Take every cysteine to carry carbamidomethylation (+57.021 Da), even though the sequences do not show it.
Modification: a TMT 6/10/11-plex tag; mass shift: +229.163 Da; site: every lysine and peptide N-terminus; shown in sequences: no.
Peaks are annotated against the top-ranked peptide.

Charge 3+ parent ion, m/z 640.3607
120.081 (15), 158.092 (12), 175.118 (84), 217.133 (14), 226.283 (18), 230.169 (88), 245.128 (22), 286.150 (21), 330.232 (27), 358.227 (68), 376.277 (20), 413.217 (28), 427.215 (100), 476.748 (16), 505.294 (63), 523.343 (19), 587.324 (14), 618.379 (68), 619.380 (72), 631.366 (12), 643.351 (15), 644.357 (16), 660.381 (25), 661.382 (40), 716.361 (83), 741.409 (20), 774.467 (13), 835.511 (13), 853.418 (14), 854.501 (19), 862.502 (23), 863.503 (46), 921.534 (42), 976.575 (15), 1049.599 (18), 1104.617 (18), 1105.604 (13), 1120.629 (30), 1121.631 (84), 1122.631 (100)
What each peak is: 376.277 y1, 523.343 y2, 741.409 y4, 854.501 y5, 587.324 b3, 716.361 b4, 853.418 b5, 427.215 b5++, 476.748 b6++, 120.081 F immonium, 230.169 cleaved tag
Ranking:
#1 VEEEHVILSMFK - 99%
Chemical formula: C82[13C]8H145N17[15N]2O24S
Calculated monoisotopic mass: 1918.0640 Da
Precursor error: -1.9 ppm
Matched intensity: 29%
Source protein: Iron-responsive element-binding protein 2 (IREB2, P48200)
Protein positions: 674-685
Organism: Homo sapiens
Measured neutral mass: 1918.060 Da
Stretches of unproven order: V1-E3, S9-M10

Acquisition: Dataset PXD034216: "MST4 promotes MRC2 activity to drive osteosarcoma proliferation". The material is from Homo sapiens. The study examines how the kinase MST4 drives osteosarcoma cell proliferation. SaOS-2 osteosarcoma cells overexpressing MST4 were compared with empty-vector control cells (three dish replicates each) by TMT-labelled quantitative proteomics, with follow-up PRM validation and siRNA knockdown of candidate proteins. Experimental condition: strain: SaOS-2; material: osteosarcoma cells; tmt mix: MST4 overexpression and empty vector control, three replicates each. Digestion was done with trypsin. These are HCD spectra acquired on Orbitrap Fusion.